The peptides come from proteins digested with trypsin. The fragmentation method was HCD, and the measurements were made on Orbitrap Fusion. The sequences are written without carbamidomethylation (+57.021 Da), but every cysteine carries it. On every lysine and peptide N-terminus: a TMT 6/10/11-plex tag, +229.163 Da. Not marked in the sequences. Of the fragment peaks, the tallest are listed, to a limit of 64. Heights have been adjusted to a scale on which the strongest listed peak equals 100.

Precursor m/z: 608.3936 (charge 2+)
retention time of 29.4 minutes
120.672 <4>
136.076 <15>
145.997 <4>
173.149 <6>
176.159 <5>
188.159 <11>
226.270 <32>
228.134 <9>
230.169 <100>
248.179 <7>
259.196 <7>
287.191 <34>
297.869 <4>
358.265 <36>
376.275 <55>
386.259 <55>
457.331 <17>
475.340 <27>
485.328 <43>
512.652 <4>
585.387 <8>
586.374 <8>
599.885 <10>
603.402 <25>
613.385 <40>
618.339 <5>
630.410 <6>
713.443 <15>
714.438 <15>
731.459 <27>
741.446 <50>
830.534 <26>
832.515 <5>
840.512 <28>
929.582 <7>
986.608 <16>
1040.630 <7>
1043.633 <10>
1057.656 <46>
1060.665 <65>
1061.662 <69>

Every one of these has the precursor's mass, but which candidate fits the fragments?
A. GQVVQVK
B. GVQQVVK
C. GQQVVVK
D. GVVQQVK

Answer D: GVVQQVK. Match counts for b and y ions: 8 for A, 8 for B, 6 for C and 11 for D.

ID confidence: very strong
Assignments: 228.134 VQ internal | 230.169 cleaved tag | 259.196 a(1) | 287.191 b(1) | 358.265 a(2) | 376.275 y(1) | 386.259 b(2) | 457.331 a(3) | 475.340 y(2) | 485.328 b(3) | 585.387 y(3)-H2O | 586.374 y(3)-NH3 | 599.885 precursor-NH3^2+ | 603.402 y(3) | 613.385 b(4) | 714.438 y(4)-NH3 | 731.459 y(4) | 741.446 b(5) | 830.534 y(5) | 840.512 b(6)